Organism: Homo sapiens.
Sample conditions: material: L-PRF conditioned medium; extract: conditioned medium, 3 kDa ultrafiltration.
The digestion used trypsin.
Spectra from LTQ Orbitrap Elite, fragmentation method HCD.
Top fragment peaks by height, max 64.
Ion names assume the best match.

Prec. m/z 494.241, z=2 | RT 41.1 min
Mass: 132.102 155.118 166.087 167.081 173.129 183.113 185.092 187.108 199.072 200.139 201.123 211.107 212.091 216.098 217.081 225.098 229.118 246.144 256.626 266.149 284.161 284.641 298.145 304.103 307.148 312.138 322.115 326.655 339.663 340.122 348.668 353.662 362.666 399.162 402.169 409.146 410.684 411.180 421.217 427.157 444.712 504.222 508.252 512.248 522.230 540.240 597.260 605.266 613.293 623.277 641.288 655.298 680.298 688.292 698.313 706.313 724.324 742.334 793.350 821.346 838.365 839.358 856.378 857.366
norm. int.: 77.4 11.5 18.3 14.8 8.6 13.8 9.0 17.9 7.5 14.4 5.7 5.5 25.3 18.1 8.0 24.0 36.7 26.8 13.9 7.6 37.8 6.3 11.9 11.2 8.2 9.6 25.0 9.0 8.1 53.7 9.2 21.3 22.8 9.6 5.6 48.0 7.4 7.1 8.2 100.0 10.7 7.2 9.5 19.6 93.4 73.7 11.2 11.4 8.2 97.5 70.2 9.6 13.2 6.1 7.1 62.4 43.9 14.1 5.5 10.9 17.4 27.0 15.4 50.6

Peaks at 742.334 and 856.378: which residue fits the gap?
Between the peaks lies a gap of 114.044, matching asparagine (N), for which the residue mass is 114.043.

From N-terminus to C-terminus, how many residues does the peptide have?
A total of 9 residues.

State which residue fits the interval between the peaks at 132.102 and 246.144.
It works out to 114.042, which fits asparagine (N) (residue mass 114.043).

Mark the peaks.
132.102 y1, 173.129 internal SL-CO, 183.113 internal SL-H2O, 201.123 internal SL, 216.098 internal TN, 225.098 internal SH, 229.118 y2-NH3, 246.144 y2, 322.115 b3-H2O, 340.122 b3, 362.666 b7-H2O 2+, 399.162 a4, 409.146 b4-H2O, 427.157 b4, 512.248 a5, 522.230 b5-H2O, 540.240 b5, 613.293 a6, 623.277 b6-H2O, 641.288 b6, 724.324 b7-H2O, 742.334 b7, 838.365 b8-H2O, 839.358 b8-NH3, 856.378 b8

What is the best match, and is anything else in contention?
* DSHSLTTNI (confidence 0.99)

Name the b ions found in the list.
b3, b4, b5, b6, b7 and b8.